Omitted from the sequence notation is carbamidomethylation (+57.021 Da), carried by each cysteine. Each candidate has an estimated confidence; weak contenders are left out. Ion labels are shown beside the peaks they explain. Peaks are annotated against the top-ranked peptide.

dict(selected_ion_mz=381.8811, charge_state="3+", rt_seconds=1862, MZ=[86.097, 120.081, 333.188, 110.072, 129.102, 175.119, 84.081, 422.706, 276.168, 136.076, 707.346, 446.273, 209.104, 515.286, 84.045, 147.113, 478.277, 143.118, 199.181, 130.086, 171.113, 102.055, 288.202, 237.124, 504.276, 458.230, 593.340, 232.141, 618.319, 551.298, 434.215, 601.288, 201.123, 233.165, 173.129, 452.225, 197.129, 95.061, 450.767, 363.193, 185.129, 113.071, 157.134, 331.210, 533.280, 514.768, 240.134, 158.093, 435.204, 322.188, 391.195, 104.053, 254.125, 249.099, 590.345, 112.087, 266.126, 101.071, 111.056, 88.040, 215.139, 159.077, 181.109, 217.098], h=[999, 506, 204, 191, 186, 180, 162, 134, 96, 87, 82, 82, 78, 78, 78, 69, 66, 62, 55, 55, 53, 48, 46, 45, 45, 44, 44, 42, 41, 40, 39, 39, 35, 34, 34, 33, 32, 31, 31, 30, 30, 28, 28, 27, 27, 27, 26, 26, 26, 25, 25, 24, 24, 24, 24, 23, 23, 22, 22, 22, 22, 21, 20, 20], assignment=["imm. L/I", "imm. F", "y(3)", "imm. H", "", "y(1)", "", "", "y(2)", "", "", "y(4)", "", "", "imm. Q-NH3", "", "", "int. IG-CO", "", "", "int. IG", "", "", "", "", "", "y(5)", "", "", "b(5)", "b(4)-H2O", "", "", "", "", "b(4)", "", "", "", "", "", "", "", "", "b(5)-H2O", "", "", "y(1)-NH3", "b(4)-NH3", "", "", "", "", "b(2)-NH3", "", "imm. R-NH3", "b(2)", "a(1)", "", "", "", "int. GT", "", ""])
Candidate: QHSVVFIGTR - almost certain, 99%
Molecular formula: C51H82N16O14; Matched intensity: 58%; Neutral mass: 1142.621 Da

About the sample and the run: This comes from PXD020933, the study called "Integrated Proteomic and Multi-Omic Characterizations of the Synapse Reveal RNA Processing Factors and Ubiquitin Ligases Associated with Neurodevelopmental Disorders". Organisms in this study: Homo sapiens and Mus musculus. Sample conditions: strain: hiPSC-derived induced neurons; material: induced neurons; time: 3 weeks; extract: postsynaptic density fraction. The proteins were cleaved with trypsin. MS instrument: Q Exactive | fragmentation: HCD.